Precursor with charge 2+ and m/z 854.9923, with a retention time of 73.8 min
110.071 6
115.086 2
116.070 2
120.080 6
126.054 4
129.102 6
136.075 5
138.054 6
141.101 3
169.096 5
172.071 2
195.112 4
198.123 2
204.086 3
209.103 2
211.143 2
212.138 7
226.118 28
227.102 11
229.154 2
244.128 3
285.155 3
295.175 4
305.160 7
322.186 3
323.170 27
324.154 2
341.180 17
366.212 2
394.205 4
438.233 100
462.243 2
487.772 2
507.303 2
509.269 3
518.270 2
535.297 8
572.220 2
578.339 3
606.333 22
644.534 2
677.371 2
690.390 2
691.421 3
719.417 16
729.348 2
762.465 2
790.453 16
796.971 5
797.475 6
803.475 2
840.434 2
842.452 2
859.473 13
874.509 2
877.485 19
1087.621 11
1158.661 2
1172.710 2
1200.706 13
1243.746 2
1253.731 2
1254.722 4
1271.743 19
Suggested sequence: NGIIHALASPLLAPPQP
Confidence: secure
Molecular formula: C79H129N21O21
Calculated monoisotopic mass: 1707.9672 Da
Precursor mass error: +1.7 ppm
Bonds covered: 14 of 16
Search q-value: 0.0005
Protein match: Stabilin-1 (STAB1, Q9NY15)
Identified fragments: Imm-H = 110.07, y1 = 116.07, int AP-28 = 141.10, int AP = 169.10, b2 = 172.07, int PP = 195.11, int HA = 209.10, int PL = 211.14, y2-18 = 226.12, y2-17 = 227.10, y2 = 244.13, b3 = 285.16, int IHA = 322.19, y3-18 = 323.17, y3-17 = 324.15, y3 = 341.18, int APPQ = 394.21, y4 = 438.23, b10(2+) = 487.77, a5 = 507.30, y5 = 509.27, b5-17 = 518.27, b5 = 535.30, a6 = 578.34, b6 = 606.33, a7 = 691.42, b7 = 719.42, b8 = 790.45, b9-18 = 859.47, b9 = 877.49, b11 = 1087.62, a12 = 1172.71, b12 = 1200.71, a13 = 1243.75, b13-18 = 1253.73, b13-17 = 1254.72, b13 = 1271.74

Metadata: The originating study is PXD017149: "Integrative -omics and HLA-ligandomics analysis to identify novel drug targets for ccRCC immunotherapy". The analysed material came from Homo sapiens. Conditions of this sample: material: tumor tissue; clinical group: clear cell renal cell carcinoma; extract: HLA class II peptides (Tü39 and L243 immunoprecipitation). No protease digestion was performed before the peptides were measured. MS instrument: LTQ Orbitrap | fragmentation: HCD.